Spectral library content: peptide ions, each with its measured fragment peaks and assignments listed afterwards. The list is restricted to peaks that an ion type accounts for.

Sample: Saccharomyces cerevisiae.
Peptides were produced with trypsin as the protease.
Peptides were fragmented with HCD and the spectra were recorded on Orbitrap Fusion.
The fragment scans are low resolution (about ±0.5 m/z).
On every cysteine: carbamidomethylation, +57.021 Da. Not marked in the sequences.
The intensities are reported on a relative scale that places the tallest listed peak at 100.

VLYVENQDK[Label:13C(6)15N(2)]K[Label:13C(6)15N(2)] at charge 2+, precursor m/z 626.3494
1153.60:3.3 = y9 isotope
1152.52:4.5 = y9
1040.49:44.8 = y8 isotope
1039.49:89.9 = y8
1023.44:3.2 = y8-17 isotope
1022.47:6.0 = y8-17
1021.51:4.5 = y8-18
961.39:2.0 = b8
877.41:18.6 = y7 isotope
876.43:46.6 = y7
859.48:4.8 = y7-17
858.38:2.5 = y7-18
778.33:12.9 = y6 isotope
777.36:44.5 = y6
760.37:6.9 = y6-17
759.36:6.0 = y6-18
649.31:3.6 = y5 isotope
648.32:18.8 = y5
631.32:2.2 = y5-17
604.26:1.8 = b5
586.25:3.1 = b5-18
576.97:35.6 = y9^2
534.20:4.2 = y4
520.38:74.5 = y8^2
475.25:2.6 = b4
447.30:2.7 = a4
438.90:10.5 = y7^2
406.26:4.2 = y3
377.16:5.0 = b3 isotope
376.15:22.4 = b3
358.08:2.7 = b3-18
291.22:21.4 = y2
213.13:68.4 = b2
185.15:100.0 = a2
155.04:10.2 = y1
136.04:46.1 = immonium Y
Confidence: 99%

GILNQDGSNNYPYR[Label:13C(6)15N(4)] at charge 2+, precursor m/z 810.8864
1096.46:20.3 = y9 isotope
1095.45:39.5 = y9
1077.37:6.3 = y9-18
981.38:25.9 = y8 isotope
980.41:49.5 = y8
923.39:7.4 = y7
836.44:12.3 = y6
819.35:5.8 = y6-17
723.31:6.0 = y5 isotope
722.30:13.2 = y5
609.23:9.6 = y4 isotope
608.23:18.2 = y4
526.30:7.5 = b5
446.16:10.8 = y3 isotope
445.21:100.0 = y3
427.25:12.1 = y3-18
398.21:8.8 = b4
381.15:8.6 = b4-17
284.22:11.0 = b3
185.09:17.9 = y1
171.10:26.0 = b2
143.03:32.9 = a2
Confidence: 99%